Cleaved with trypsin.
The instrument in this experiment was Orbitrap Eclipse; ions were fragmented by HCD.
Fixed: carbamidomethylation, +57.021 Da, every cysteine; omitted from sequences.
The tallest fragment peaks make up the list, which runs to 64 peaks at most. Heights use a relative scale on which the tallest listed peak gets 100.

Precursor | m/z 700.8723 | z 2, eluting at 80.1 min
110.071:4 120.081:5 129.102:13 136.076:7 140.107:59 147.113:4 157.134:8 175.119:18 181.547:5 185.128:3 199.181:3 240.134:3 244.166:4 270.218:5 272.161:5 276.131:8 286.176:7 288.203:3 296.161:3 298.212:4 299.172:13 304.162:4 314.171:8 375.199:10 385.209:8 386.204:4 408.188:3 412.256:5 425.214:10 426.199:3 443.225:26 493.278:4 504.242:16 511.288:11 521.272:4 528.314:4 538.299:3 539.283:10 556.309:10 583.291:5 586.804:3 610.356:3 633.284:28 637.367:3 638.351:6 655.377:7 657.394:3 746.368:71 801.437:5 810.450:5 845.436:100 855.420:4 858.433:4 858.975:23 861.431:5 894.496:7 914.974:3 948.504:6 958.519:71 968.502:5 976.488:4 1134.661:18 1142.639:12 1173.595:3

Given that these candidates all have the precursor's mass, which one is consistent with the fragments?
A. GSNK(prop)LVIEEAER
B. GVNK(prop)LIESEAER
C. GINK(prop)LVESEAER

Answer: A

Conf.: strong
Peak assignments: 175.119 [y1], 270.218 [int(K(prop)L-CO)], 298.212 [int(K(prop)L)], 299.172 [int(NK(prop))], 304.162 [y2], 375.199 [y3], 386.204 [int(SNK(prop))], 412.256 [int(NK(prop)L)], 425.214 [b4-H2O], 426.199 [b4-NH3], 443.225 [b4], 504.242 [y4], 528.314 [a5], 538.299 [b5-H2O], 539.283 [b5-NH3], 556.309 [b5], 633.284 [y5], 637.367 [b6-H2O], 638.351 [b6-NH3], 655.377 [b6], 746.368 [y6], 845.436 [y7], 958.519 [y8], 1142.639 [y9]